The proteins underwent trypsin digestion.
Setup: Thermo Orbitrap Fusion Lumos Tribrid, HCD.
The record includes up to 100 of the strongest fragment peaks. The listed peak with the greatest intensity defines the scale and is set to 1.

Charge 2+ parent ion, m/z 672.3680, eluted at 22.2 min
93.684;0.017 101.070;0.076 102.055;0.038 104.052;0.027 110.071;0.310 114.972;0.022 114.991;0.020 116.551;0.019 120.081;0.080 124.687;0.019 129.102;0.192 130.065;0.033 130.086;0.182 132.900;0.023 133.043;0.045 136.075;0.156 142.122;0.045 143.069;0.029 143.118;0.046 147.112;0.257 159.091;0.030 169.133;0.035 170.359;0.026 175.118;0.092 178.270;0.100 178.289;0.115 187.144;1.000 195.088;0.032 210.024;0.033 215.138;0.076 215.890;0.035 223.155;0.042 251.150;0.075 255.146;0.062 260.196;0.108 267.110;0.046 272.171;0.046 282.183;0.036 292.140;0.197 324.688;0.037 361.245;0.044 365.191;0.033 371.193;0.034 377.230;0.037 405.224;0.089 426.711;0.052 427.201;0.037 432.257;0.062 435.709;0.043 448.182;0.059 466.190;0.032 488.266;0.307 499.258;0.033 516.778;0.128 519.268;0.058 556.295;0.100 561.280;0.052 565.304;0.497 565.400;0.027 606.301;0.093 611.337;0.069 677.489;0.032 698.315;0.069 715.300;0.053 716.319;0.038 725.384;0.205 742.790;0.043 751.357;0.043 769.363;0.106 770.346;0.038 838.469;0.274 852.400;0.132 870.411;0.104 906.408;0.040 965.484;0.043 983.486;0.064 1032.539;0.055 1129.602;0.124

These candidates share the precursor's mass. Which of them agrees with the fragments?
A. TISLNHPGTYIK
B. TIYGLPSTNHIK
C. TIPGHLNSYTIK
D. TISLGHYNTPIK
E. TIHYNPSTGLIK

Final answer: C, TIPGHLNSYTIK. Per candidate, the matched b and y ions number 5 for A, 5 for B, 13 for C, 5 for D and 5 for E.

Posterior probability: 99%
Peak assignments: 147.112 y1 | 260.196 y2 | 361.245 y3 | 611.337 y5 | 725.384 y6 | 838.469 y7 | 488.266 y8^2 | 1032.539 y9 | 516.778 y9^2 | 1129.602 y10 | 565.304 y10^2 | 215.138 b2 | 983.486 b9 | 129.102 y1-H2O | 130.086 y1-NH3 | 556.295 y10-H2O^2 | 965.484 b9-H2O | 187.144 a2 | 195.088 int GH | 223.155 int HL-CO | 251.150 int HL | 292.140 int PGH | 365.191 int HLN | 405.224 int IPGH | 466.190 int NSYT | 519.268 int PGHLN | 606.301 int PGHLNS | 110.071 immonium H | 136.075 immonium Y